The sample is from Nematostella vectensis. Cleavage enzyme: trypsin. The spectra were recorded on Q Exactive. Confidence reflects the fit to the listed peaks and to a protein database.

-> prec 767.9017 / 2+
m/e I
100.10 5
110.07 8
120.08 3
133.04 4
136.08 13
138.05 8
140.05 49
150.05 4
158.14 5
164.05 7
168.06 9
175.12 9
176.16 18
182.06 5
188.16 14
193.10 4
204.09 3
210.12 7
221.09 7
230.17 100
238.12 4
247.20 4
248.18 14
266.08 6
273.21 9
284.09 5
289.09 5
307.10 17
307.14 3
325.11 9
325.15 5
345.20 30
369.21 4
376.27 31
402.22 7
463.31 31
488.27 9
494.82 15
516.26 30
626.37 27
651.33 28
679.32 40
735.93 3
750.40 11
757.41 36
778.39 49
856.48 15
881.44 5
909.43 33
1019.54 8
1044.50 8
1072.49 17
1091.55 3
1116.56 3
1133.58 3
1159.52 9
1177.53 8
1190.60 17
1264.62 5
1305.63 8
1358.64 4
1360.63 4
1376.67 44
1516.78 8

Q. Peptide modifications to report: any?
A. Yes. Modification(s): a TMT 6/10/11-plex tag on the N-terminus and a TMT 6/10/11-plex tag on K9.

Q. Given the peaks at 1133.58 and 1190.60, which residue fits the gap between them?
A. Subtraction gives 57.02, which matches the residue mass of glycine (G) (57.02).

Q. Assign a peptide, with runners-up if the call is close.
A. {"[TMT6plex]-DGNYVMYSK[TMT6plex]": "99%"}

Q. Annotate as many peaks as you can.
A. 376.27 [y1] | 463.31 [y2] | 626.37 [y3] | 757.41 [y4] | 856.48 [y5] | 1019.54 [y6] | 1133.58 [y7] | 1190.60 [y8] | 345.20 [b1] | 402.22 [b2] | 516.26 [b3] | 679.32 [b4] | 778.39 [b5] | 909.43 [b6] | 1072.49 [b7] | 1159.52 [b8] | 1116.56 [y7-NH3] | 488.27 [a3] | 651.33 [a4] | 750.40 [a5] | 881.44 [a6] | 1044.50 [a7] | 136.08 [imm Y] | 230.17 [cleaved tag]

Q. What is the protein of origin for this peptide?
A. ADAM10 endopeptidase (NEMVEDRAFT_v1g175837, A7SZR7), residues 381 to 389.

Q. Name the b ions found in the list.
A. b1, b2, b3, b4, b5, b6, b7 and b8.